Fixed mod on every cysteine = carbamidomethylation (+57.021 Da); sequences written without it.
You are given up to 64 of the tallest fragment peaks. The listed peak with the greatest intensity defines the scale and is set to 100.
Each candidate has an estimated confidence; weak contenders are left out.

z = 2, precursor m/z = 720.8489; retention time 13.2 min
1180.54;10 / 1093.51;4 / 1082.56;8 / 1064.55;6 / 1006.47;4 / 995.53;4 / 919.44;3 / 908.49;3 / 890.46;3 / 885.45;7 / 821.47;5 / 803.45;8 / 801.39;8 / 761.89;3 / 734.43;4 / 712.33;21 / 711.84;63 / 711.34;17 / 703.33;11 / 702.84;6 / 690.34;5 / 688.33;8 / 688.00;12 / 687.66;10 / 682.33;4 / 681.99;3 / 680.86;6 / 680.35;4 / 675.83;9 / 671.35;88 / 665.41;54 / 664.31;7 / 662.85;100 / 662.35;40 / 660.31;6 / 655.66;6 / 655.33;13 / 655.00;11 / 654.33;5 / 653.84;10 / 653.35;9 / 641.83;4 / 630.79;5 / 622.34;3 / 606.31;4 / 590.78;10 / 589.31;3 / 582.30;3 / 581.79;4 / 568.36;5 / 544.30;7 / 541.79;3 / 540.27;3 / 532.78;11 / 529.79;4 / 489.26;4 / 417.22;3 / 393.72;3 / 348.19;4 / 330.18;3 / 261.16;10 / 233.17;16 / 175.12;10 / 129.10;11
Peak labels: 665.41 -> y6 | 712.33 -> precursor-NH3(2+) | 233.17 -> a2 | 1180.54 -> y11 | 590.78 -> y11(2+) | 175.12 -> y1 | 261.16 -> b2 | 1082.56 -> y11-H3PO4 | 664.31 -> y12(2+) | 821.47 -> y8-H3PO4 | 568.36 -> y5 | 1006.47 -> y9 | 348.19 -> b3 | 1093.51 -> y10 | 734.43 -> y7-H3PO4 | 995.53 -> y10-H3PO4 | 541.79 -> y11-H3PO4(2+) | 919.44 -> y8 | 908.49 -> y9-H3PO4 | 330.18 -> b3-H2O | 417.22 -> b4-H2O
Possible sequences:
- LFSSSSS[Phospho]PPPAKR [favoured]
- LFSSSS[Phospho]SPPPAKR [outside chance]
Too few site-determining ions to place the modification firmly.

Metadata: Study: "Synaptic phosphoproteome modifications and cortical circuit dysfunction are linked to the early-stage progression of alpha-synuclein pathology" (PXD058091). Species sampled: Mus musculus. Experimental condition: strain: C57; material: sensorimotor cortex homogenate; treatment: alpha-synuclein preformed fibrils; time: 3 months post-injection; extract: phosphopeptide enrichment (PolyMAC). Proteins were subjected to digestion with trypsin. Instrument: Orbitrap Fusion Lumos; fragmentation: HCD.